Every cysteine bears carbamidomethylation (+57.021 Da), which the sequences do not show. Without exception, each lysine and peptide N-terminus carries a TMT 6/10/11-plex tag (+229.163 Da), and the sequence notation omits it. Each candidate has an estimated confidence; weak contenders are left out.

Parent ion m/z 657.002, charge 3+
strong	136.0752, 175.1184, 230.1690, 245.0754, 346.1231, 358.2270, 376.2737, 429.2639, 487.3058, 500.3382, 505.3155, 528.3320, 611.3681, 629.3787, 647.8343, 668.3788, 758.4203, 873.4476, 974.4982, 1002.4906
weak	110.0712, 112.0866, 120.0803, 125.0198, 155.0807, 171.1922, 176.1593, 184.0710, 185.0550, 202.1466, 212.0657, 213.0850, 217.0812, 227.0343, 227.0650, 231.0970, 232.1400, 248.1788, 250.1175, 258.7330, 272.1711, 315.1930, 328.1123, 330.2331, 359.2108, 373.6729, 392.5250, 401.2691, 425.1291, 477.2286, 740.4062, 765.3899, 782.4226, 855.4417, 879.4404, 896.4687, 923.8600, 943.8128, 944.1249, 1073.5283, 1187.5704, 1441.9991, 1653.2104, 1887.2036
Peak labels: imm Y at 136.08; internal-TE-H2O at 213.09; internal-ED-CO at 217.08; internal-ED-H2O at 227.07; tag ion at 230.17; internal-TE at 231.10; internal-ED at 245.08; internal-TED-H2O at 328.11; a1 at 330.23; internal-TED at 346.12; b1 at 358.23; y1 at 376.27; a2 at 401.27; b2 at 429.26; y2-H2O at 487.31; a3 at 500.34; y2 at 505.32; b3 at 528.33; b4-H2O at 611.37; b4 at 629.38; y3 at 668.38; b5-H2O at 740.41; b5 at 758.42; y4-NH3 at 765.39; y4 at 782.42; b6-H2O at 855.44; b6 at 873.45; y5-NH3 at 879.44; y5 at 896.47; a7 at 974.50; b7 at 1002.49; b8 at 1073.53; b9 at 1187.57
Interpretation: QAVTEDEANNYEK
Reliability: very strong, 99%
PTMs: only the fixed ones
Elemental formula: C78[13C]8H135N19[15N]2O31
Theoretical neutral mass: 1967.9842 Da
Backbone bonds with an ion: 12 of 12
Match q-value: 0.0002
Taxon: Chlamydomonas reinhardtii
Precursor neutral mass: 1967.984 Da
Order not shown by the fragments: none

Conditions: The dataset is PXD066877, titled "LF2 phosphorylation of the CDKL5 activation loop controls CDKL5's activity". Species sampled: Chlamydomonas reinhardtii. Sample details: method: TMT 6-plex, Q Exactive Plus. Enzyme: trypsin. These are HCD spectra.